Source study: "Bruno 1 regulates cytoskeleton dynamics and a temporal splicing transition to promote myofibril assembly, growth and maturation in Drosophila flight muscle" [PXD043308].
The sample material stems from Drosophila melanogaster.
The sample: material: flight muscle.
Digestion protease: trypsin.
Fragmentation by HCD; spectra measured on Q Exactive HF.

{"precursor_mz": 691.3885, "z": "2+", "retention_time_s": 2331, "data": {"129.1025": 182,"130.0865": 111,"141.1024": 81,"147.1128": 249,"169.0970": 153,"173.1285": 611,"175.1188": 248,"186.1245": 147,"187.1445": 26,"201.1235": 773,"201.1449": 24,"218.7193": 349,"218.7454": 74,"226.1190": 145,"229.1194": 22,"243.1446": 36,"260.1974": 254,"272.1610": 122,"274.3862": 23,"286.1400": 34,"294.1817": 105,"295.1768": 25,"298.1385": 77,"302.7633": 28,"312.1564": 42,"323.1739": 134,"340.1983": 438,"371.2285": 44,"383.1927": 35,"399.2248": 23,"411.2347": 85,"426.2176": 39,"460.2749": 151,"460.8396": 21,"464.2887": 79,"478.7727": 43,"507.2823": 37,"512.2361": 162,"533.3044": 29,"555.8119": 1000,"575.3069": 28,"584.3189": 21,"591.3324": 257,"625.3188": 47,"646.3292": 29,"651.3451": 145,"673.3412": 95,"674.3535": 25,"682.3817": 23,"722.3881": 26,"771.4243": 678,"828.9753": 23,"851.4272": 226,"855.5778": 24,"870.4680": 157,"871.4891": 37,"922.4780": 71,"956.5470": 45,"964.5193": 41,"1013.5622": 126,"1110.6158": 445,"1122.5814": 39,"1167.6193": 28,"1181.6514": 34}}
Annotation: 129.10 (y1-H2O), 130.09 (y1-NH3), 141.10 (AP-CO internal), 147.11 (y1), 169.10 (AP internal), 173.13 (a2), 201.12 (b2), 226.12 (APG internal), 243.14 (GK[Carbamidomethyl] internal), 260.20 (y2), 272.16 (b3), 286.14 (VDA internal), 312.16 (PVD internal), 340.20 (PGK[Carbamidomethyl] internal), 371.23 (y3-H2O), 383.19 (PVDA internal), 411.23 (APGK[Carbamidomethyl] internal), 460.27 (y4), 478.77 (y8++), 507.28 (y9++), 512.24 (PVDAE internal), 555.81 (y10++), 575.31 (y5), 591.33 (y11++), 625.32 (PVDAEI internal), 651.35 (PGK[Carbamidomethyl]PVD internal), 682.38 (prec-H2O++), 771.42 (y7), 956.55 (y8), 1013.56 (y9), 1110.62 (y10), 1122.58 (b11), 1181.65 (y11)
Suggested sequence: SLAPGK[Carbamidomethyl]PVDAEIK, probability 90%
Mods: carbamidomethylation on K6 | Molecular formula: C61H104N16O20 | Monoisotopic mass: 1380.7613 Da | Precursor mass error: +0.8 ppm | Matched intensity: 75% | Observed mass: 1380.762 Da